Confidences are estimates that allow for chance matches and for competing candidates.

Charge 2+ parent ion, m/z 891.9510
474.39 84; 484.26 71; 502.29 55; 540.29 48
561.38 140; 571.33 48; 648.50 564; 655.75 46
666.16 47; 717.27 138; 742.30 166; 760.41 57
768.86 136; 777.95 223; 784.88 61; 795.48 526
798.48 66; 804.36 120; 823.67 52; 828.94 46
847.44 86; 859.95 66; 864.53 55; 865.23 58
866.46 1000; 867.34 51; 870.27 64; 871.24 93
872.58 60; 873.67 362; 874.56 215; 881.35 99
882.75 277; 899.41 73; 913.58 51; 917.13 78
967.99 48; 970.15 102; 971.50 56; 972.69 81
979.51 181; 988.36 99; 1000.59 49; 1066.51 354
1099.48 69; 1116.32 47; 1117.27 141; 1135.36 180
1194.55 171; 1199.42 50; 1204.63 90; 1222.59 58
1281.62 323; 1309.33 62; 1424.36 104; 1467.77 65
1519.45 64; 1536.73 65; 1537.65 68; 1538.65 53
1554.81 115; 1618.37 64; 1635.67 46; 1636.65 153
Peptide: VESWSQSIAFSSDIVK (99%)
PTMs: none; Formula: C80H123N19O27; Calculated monoisotopic mass: 1781.8836 Da; Mass error: +2.2 ppm; Explained intensity: 66%; Backbone bonds with an ion: 13 of 15; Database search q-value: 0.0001
Assignments: y4 = 474.39, y5 = 561.38, y6 = 648.50, y7 = 795.48, y8 = 866.46, y9 = 979.51, y10 = 1066.51, y11 = 1194.55, y12 = 1281.62, y13 = 1467.77, y14 = 1554.81, y14++ = 777.95, b4 = 502.29, b6 = 717.27, b7 = 804.36, b9 = 988.36, b10 = 1135.36, b11 = 1222.59, b13 = 1424.36, b15 = 1636.65, y14-H2O = 1536.73, y14-H2O++ = 768.86, b4-H2O = 484.26, b5-H2O = 571.33, b8-H2O = 899.41, b9-NH3 = 971.50, b11-H2O = 1204.63, prec-H2O++ = 882.75, y8 isotope = 867.34

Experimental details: Organisms in this study: Bathymodiolus thermophilus and Bathymodiolus azoricus. Conditions of this sample: material: gill tissue. Proteins were cut into peptides with trypsin. The fragment scans are low resolution (about ±0.5 m/z).